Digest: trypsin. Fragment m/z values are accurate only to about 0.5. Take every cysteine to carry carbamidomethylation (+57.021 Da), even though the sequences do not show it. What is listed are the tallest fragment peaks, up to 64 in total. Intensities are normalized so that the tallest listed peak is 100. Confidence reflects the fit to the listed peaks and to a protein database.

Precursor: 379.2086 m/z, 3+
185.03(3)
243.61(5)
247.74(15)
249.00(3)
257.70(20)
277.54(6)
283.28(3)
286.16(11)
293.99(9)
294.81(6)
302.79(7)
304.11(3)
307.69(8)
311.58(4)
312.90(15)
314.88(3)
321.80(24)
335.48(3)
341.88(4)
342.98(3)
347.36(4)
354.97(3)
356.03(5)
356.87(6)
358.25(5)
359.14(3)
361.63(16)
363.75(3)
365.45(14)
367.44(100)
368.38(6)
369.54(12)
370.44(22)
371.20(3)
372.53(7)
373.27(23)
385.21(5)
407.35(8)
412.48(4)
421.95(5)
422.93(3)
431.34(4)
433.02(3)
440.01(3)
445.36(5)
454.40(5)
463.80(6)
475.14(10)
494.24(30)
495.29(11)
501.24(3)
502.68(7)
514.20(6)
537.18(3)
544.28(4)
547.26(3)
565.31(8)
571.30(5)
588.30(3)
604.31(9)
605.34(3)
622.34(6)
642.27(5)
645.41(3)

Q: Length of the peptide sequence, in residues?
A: It contains 10 residues.

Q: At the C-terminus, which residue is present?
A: K, lysine.

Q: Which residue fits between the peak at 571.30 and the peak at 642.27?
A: The difference is 70.97, which corresponds to alanine (A), residue mass 71.04.

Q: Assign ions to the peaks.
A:
y3 407.35
y4 494.24
y4 2+ 247.74
y5 565.31
y6 622.34
b3 385.21
b4 514.20
b4 2+ 257.70
b5 571.30
b5 2+ 286.16
b6 642.27
b6 2+ 321.80
b7 2+ 365.45
y6-H2O 604.31
y7-H2O 2+ 367.44
p-H2O 3+ 373.27

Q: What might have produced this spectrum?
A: KQQEGASLFK
Estimated probability: 99%

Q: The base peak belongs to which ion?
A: Peak at m/z 367.44, assigned y7-H2O 2+: the last 7 residues (EGASLFK), charge 2+ after loss of water.

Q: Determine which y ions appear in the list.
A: y3, y4, y5 and y6.